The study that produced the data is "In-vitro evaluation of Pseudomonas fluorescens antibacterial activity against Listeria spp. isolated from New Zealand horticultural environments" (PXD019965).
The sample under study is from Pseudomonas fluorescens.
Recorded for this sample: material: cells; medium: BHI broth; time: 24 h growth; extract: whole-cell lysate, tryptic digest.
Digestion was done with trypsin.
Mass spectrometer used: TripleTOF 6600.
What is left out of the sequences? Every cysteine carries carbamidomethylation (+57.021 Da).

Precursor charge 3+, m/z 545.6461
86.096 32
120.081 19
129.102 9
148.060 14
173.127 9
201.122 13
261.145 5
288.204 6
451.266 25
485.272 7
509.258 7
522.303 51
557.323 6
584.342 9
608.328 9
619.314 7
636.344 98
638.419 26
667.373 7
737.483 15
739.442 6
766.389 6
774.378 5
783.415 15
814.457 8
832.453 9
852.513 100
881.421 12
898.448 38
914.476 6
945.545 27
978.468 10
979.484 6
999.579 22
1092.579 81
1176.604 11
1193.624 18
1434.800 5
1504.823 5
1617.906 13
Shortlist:
#1 LSLKPVVDFNAYLR (99%)
Modifications: none
Explained intensity: 70%
Cleavages seen: 9 of 13
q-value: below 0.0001
Order taken from the database: L1-S2, L3-K4, P5-V6, L13-R14
Fragment ions:
288.204 y2
451.266 y3
522.303 y4
636.344 y5
783.415 y6
898.448 y7
1193.624 y10
1434.800 y12
201.122 b2
638.419 b6
737.483 b7
852.513 b8
999.579 b9
557.323 b10(2+)
619.314 y5-17
766.389 y6-17
881.421 y7-17
979.484 y8-18
1176.604 y10-17
1504.823 y13-17
173.127 a2
86.096 L/I immonium
120.081 F immonium